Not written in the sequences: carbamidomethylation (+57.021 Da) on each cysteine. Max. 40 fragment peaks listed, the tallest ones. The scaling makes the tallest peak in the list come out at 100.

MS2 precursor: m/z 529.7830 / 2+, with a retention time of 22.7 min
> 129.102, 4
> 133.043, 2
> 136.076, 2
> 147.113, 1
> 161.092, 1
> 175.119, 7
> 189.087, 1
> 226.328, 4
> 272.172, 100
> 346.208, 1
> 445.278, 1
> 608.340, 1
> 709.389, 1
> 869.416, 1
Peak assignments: y1 +R (175.119)
Leading candidate: TQAVGAVEQR (confidence 0.60) / MPQSLGALGGK (confidence 0.05)
Measured neutral mass: 1057.551 Da
Probably co-isolated: STCTYVGAAK, 2+, precursor 529.25. Ions: y1 (147.113), b2 (189.087), y4 (346.208), y5 (445.278), y6 (608.340), y7 (709.389), y8 (869.416)

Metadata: The material is from Rattus norvegicus. Sample conditions: strain: Brown Norway; material: visual cortex; treatment: orchiectomy. For digestion, trypsin was used. What were the spectra measured on? Orbitrap Exploris 480.